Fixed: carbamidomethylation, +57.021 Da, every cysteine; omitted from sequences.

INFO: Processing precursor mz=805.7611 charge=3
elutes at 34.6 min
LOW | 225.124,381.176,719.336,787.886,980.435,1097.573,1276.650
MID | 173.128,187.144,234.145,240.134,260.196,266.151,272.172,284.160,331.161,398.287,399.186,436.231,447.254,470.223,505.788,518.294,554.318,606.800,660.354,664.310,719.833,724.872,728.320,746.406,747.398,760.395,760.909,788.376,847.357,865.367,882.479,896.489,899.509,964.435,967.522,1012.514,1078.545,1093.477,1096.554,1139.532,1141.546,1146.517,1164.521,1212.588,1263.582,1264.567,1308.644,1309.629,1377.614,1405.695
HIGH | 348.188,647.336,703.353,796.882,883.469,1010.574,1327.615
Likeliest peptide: KLRPGSGGEKPPDEAPFTYQLK (90%)
PTMs: none
Formula: C109H171N29O33
Mass error: +0.9 ppm
Explained intensity: 31%
Bonds covered: 8 of 21
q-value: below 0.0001
Source protein: Titin (Ttn, A2ASS6)
Position in protein: 12879-12900
Neutral mass: 2414.261 Da
Order taken from the database: K1-R3, P4-E9, P12-D13, P16-Q20, L21-K22
Interpreted peaks:
m/z 1010.574: b10
m/z 703.353: y12^2
m/z 896.489: y7
m/z 1308.644: y11
m/z 882.479: b9
m/z 554.318: b11^2
m/z 1405.695: y12
m/z 760.395: b15^2
m/z 505.788: b10^2
m/z 1078.545: b20^2
m/z 260.196: y2
m/z 660.354: b13^2
m/z 1096.554: y9
m/z 398.287: b3
m/z 967.522: y8
m/z 724.872: b14^2

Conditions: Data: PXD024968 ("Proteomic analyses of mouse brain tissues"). The sample is from Mus musculus. Protease for the digest: trypsin. The mass spectrometer used was Q Exactive HF, with HCD as the fragmentation method.